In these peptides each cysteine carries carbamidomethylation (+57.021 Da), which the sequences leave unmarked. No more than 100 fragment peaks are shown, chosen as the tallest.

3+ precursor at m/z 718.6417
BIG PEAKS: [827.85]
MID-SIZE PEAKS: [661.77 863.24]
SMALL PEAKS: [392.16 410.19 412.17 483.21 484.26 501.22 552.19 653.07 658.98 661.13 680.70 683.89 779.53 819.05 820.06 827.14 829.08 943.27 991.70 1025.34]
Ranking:
1) DGPCAPPEYAENHGPGWRSG	90%
Theoretical neutral mass: 2152.9021 Da
Mass error: +0.5 ppm
Matched intensity: 83%
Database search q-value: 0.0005
Precursor neutral mass: 2152.903 Da
Ions assigned: y15^2 (827.85), y16^2 (863.24), y17^2 (943.27), y18^3 (661.77), y19^3 (680.70), b5 (501.22)

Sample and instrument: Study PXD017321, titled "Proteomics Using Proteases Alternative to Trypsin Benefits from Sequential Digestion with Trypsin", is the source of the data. The material is from Schizosaccharomyces pombe OY26. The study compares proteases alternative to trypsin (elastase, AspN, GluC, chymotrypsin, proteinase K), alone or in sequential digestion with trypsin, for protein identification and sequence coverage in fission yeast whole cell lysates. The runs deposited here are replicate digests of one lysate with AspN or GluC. Sample conditions: strain: oy26; material: whole cell lysate; extract: in-gel digest with AspN. Enzyme: Asp-N. Setup: LTQ Orbitrap Elite, CID. Fragments were measured at unit resolution, so match them within 0.5 m/z.